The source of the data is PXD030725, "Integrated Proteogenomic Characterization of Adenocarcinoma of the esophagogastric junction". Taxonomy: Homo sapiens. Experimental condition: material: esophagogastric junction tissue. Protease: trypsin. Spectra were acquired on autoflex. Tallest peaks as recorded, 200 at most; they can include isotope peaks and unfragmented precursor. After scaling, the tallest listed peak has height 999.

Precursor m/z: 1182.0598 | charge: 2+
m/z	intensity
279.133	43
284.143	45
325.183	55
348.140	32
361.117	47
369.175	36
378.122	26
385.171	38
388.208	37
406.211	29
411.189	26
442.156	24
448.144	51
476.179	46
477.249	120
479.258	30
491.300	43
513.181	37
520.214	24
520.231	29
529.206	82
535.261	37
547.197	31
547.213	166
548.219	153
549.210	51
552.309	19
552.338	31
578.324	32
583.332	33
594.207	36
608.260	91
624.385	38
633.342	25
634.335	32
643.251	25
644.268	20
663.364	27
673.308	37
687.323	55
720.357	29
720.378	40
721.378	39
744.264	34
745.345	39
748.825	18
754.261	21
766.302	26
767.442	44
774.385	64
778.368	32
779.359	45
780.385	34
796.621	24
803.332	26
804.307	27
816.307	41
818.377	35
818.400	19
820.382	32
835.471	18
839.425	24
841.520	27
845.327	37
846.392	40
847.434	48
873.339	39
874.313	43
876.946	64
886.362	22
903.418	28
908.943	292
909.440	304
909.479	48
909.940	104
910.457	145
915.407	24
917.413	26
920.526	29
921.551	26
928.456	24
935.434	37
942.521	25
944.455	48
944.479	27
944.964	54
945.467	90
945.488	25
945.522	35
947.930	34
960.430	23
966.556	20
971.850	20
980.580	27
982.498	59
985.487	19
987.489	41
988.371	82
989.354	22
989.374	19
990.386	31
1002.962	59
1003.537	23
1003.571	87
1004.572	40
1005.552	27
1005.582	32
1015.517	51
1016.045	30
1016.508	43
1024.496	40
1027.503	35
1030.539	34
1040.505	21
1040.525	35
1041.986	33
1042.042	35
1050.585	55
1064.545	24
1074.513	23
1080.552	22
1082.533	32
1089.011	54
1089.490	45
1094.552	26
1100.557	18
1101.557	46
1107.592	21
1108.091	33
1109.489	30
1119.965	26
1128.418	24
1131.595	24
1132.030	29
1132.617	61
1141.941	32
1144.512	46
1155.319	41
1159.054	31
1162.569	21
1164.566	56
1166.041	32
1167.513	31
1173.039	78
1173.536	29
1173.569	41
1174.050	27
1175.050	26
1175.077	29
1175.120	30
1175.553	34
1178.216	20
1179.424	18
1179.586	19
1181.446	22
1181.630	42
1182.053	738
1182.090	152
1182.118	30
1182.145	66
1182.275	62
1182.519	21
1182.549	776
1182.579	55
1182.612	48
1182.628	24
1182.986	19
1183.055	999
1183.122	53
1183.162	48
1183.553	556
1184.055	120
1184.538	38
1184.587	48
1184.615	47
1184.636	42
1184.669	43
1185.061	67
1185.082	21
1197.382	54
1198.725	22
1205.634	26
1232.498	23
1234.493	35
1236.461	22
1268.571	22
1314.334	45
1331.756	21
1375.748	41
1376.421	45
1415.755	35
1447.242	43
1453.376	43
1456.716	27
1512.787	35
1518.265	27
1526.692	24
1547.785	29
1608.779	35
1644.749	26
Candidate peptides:
- VSC[+57.0215]EAPGDGDPFQGLLSGVAQMK: strong
Modified residues: carbamidomethylation on C3 | Formula: C100H159N27O35S2 | Monoisotopic mass: 2362.0933 Da | Error: +5.0 ppm | Bonds covered: 13 of 22 | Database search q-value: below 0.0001 | From protein: EKC/KEOPS complex subunit GON7 (GON7, Q9BXV9) | Measured neutral mass: 2362.105 Da | Order not fixed by the main ion series: V1-S2, C3-E4, G7-D8, P11-F12, G14-L16, G18-V19, Q21-K23
What each peak is:
m/z 361.117: internal C[+57.0215]EA
m/z 406.211: y3
m/z 442.156: internal PGDGD
m/z 476.179: b4
m/z 477.249: y4
m/z 529.206: b5-H2O
m/z 547.213: b5
m/z 633.342: y6
m/z 644.268: b6
m/z 720.378: y7
m/z 774.385: y15^2
m/z 816.307: b8
m/z 873.339: b9
m/z 908.943: y18^2
m/z 909.440: y18^2+i
m/z 909.940: y18^2+2i
m/z 944.455: y19^2
m/z 944.964: y19^2+i
m/z 945.467: y19^2+2i
m/z 988.371: b10
m/z 989.374: b10+i
m/z 1003.571: y10
m/z 1004.572: y10+i
m/z 1005.582: y10+2i
m/z 1089.011: y21^2
m/z 1131.595: y11
m/z 1173.039: prec-H2O^2
m/z 1173.536: prec-H2O^2+i
m/z 1182.053: prec^2
m/z 1232.498: b12
m/z 1375.748: y13
m/z 1547.785: y15